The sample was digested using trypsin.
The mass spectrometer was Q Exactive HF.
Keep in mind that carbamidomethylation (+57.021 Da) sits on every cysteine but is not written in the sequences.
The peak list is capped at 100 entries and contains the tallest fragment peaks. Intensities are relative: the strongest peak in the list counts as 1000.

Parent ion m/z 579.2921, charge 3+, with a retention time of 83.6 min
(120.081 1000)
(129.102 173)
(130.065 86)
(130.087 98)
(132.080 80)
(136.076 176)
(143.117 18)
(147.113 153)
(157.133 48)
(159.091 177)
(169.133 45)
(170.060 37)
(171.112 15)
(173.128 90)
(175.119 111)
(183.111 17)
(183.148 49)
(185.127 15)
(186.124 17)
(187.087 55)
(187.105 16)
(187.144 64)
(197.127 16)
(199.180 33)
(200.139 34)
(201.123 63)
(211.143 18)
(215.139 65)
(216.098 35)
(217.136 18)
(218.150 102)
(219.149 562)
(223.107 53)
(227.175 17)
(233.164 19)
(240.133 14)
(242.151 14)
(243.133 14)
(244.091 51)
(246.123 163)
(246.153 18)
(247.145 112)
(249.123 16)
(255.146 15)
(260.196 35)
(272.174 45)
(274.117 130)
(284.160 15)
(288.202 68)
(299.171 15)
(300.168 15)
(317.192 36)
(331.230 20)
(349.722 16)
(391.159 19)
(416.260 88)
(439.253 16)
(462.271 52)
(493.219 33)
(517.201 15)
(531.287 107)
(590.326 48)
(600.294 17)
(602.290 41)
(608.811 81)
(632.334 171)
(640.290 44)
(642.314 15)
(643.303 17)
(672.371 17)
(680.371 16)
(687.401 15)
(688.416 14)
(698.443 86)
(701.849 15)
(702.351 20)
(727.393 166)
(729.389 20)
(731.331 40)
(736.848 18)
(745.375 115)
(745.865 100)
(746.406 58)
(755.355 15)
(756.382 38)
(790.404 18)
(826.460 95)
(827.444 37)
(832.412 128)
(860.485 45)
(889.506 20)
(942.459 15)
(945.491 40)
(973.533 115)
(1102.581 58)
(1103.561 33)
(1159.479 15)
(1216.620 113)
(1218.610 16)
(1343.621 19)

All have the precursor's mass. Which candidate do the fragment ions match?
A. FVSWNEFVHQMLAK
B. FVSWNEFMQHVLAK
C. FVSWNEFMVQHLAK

The answer is FVSWNEFVHQMLAK, option A.

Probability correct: 0.99
Identified fragments: [(120.081, "F immonium"), (129.102, "y1-H2O"), (130.087, "y1-NH3"), (147.113, "y1"), (157.133, "internal LA-CO"), (159.091, "W immonium"), (185.127, "internal LA"), (200.139, "y2-H2O"), (201.123, "y2-NH3"), (216.098, "internal NE-CO"), (218.150, "y2"), (219.149, "a2"), (244.091, "internal NE"), (246.123, "internal SW-CO"), (247.145, "b2"), (274.117, "internal SW"), (331.230, "y3"), (391.159, "internal NEF"), (462.271, "y4"), (517.201, "internal SWNE"), (590.326, "y5"), (600.294, "y10-NH3++"), (608.811, "y10++"), (701.849, "y11++"), (702.351, "y11++ 13C"), (727.393, "y6"), (736.848, "y12-NH3++"), (745.375, "y12++"), (826.460, "y7"), (973.533, "y8"), (1102.581, "y9"), (1216.620, "y10")]